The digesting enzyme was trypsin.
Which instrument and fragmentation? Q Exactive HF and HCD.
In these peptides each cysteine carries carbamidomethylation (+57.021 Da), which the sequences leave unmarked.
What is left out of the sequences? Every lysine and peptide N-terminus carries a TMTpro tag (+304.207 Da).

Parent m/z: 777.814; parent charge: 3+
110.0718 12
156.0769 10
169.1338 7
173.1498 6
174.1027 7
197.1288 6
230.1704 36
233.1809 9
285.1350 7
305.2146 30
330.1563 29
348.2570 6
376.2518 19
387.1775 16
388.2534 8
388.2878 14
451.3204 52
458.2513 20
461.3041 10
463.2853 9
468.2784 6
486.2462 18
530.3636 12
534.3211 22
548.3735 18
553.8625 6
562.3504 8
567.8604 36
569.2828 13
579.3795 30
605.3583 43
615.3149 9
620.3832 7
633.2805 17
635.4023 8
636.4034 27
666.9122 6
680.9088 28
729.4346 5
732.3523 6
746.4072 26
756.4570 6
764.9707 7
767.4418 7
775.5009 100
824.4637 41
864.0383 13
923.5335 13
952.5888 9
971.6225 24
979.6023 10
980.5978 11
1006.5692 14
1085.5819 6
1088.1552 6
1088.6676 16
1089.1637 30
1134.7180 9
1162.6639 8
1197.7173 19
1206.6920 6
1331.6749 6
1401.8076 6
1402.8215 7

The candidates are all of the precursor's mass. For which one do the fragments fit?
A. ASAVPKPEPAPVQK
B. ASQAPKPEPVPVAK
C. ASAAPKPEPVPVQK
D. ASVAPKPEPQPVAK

C (ASAAPKPEPVPVQK). In terms of matched b and y ions, the counts are 7 for A, 3 for B, 15 for C and 4 for D.

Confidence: 0.99
Annotation:
169.1338  int. PV-CO
197.1288  int. PV
305.2146  whole tag
348.2570  a1
376.2518  b1
388.2534  y4++
451.3204  y1
463.2853  b2
530.3636  int. PK
534.3211  b3
562.3504  y2-NH3
567.8604  b6++
579.3795  y2
605.3583  b4
680.9088  b8++
729.4346  b9++
756.4570  int. PKPE
775.5009  y4
864.0383  y10++
971.6225  y6
1134.7180  b6
1197.7173  y8